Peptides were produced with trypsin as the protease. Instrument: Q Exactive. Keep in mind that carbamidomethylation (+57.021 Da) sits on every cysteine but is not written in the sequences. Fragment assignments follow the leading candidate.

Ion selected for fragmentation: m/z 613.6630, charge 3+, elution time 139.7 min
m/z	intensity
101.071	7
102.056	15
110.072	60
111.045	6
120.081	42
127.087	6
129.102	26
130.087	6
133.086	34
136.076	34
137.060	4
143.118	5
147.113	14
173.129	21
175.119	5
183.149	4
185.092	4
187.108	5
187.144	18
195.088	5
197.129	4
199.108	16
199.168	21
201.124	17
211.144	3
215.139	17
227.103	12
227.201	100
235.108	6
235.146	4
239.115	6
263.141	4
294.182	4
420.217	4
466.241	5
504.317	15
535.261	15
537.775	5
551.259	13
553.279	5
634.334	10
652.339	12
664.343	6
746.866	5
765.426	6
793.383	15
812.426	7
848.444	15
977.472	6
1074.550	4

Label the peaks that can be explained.
immonium Q (101.071) | immonium E (102.056) | immonium H (110.072) | immonium F (120.081) | y1-H2O (129.102) | y1-NH3 (130.087) | y1 (147.113) | b2 (239.115) | y2 (294.182) | b4 (466.241) | y4 (504.317) | b5-H2O (535.261) | y10++ (537.775) | b5 (553.279) | b6-H2O (634.334) | b6 (652.339) | b7 (765.426) | y8 (848.444) | y10 (1074.550)

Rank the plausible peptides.
HTQVSVLPEGGETPLFK (99%)

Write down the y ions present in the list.
y1, y2, y4, y8 and y10.